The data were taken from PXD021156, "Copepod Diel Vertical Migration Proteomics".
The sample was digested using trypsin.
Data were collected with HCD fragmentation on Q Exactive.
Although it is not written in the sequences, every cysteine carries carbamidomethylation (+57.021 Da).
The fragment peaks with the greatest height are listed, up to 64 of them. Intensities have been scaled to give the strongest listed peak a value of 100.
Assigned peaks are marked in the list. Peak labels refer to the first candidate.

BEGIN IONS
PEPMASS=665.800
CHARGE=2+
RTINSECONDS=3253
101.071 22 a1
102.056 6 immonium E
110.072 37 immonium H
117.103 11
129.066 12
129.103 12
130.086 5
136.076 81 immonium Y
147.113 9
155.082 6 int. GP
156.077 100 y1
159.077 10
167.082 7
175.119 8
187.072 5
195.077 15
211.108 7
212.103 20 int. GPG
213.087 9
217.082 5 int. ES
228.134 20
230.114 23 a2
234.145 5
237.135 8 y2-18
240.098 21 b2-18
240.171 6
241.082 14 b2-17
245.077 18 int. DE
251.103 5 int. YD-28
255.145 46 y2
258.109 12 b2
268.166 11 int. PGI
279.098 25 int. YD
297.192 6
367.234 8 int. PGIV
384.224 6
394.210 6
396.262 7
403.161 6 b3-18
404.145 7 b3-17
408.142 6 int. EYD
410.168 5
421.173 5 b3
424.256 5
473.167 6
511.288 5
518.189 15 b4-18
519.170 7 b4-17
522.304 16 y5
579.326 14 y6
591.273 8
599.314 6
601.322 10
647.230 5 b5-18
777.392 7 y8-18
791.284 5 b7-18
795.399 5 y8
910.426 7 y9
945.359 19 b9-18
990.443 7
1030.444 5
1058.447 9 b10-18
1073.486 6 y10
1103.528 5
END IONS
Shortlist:
* QEYDESGPGIVH [0.99]
Modifications: none
Bond coverage: 7 of 11
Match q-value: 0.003
Neutral mass: 1329.585 Da